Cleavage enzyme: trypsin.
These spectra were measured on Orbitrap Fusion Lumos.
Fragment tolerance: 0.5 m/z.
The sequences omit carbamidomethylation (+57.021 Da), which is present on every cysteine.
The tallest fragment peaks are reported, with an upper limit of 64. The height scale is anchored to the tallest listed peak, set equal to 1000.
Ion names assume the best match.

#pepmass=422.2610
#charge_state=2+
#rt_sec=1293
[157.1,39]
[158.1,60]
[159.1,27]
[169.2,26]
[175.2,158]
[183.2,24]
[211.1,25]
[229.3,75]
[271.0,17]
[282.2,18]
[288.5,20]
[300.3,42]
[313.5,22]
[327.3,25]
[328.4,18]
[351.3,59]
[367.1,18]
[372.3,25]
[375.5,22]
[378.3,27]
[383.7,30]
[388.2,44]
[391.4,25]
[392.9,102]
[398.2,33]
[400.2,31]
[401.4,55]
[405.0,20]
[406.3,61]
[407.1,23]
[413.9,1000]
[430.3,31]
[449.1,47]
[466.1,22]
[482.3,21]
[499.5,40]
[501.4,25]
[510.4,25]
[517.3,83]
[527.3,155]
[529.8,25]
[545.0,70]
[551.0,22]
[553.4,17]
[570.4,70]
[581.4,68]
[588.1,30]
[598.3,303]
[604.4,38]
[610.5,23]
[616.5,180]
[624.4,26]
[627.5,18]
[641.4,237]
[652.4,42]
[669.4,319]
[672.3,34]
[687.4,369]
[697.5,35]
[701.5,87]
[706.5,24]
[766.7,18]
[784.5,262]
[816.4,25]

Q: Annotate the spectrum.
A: 175.2 -> y1, 430.3 -> y4, 517.3 -> y5, 616.5 -> y6, 687.4 -> y7, 327.3 -> b3, 527.3 -> b5, 598.3 -> b6, 669.4 -> b7, 157.1 -> y1-H2O, 158.1 -> y1-NH3, 211.1 -> b2-NH3, 510.4 -> b5-NH3, 581.4 -> b6-NH3, 652.4 -> b7-NH3, 641.4 -> a7

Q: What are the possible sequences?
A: RAVSLAAR
Posterior probability: 99%

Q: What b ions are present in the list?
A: b3, b5, b6 and b7.